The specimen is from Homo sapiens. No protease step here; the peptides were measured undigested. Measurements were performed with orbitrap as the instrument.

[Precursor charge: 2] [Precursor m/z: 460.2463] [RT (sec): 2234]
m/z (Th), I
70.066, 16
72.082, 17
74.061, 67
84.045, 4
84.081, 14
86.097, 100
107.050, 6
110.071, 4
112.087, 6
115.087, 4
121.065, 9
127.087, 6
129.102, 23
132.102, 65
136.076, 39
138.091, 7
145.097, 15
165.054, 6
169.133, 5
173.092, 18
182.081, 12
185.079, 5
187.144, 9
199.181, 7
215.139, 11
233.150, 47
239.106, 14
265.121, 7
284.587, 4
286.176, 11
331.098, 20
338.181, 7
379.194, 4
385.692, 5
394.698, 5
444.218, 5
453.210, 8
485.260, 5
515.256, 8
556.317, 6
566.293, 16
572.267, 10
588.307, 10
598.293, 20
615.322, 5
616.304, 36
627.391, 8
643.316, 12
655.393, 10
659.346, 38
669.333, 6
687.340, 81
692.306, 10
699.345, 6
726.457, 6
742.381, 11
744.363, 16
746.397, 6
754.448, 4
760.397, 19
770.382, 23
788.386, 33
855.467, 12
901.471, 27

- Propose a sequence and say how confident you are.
  ATRDATATL
Confidence: 99%

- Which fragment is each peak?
  86.097 immonium L/I, 687.340 b7, 74.061 immonium T, 132.102 y1, 233.150 y2, 659.346 a7, 616.304 b6, 788.386 b8, 770.382 b8-H2O, 598.293 b6-H2O, 760.397 a8, 173.092 b2, 145.097 a2, 286.176 y3-H2O, 215.139 y2-H2O, 588.307 a6, 515.256 b5, 112.087 immonium R-NH3, 669.333 b7-H2O, 444.218 b4, 394.698 b8²⁺, 385.692 b8-H2O²⁺

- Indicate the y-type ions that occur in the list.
  y1 and y2.

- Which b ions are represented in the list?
  b2, b4, b5, b6, b7 and b8.

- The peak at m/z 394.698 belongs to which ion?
  m/z 394.698 is labelled b8²⁺, which refers to the first 8 residues (ATRDATAT), charge 2+.